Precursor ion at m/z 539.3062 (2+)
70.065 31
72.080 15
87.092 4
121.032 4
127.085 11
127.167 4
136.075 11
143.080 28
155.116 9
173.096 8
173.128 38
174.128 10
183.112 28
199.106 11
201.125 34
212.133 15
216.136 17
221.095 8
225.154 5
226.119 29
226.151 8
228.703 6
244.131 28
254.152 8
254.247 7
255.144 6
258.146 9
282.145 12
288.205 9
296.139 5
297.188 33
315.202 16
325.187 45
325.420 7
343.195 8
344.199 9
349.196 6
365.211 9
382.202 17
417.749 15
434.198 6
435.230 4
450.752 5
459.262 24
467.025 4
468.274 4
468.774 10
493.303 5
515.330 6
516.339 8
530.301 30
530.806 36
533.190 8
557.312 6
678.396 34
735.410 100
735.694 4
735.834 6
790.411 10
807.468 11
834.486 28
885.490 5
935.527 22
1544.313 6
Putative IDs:
  AATVGYNILR, 99%
Modifications: none
Chemical formula: C48H80N14O14
Calculated mass: 1076.5978 Da
Error: +0.0 ppm
Intensity explained: 67%
Backbone bonds with an ion: 6 of 9
Precursor neutral mass: 1076.598 Da
Fragment assignments:
mz,ion
288.205,y2
515.330,y4
678.396,y5
735.410,y6
834.486,y7
417.749,y7(2+)
935.527,y8
468.274,y8(2+)
143.080,b2
244.131,b3
343.195,b4
790.411,b8
459.262,y8-H2O(2+)
226.119,b3-H2O
325.187,b4-H2O
382.202,b5-H2O
885.490,b9-H2O
216.136,a3
315.202,a4
530.301,prec-H2O(2+)
173.128,TV-CO internal
183.112,TV-H2O internal
201.125,TV internal
258.146,TVG internal
72.080,imm. V
136.075,imm. Y
530.806,prec-H2O(2+) iso1

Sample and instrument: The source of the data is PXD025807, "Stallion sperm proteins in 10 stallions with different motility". The biological source of the sample is Equus caballus. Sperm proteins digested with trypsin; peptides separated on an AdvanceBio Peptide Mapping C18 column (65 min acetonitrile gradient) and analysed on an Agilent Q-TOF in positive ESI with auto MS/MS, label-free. The protease used was trypsin. MS/MS fragmentation: CID.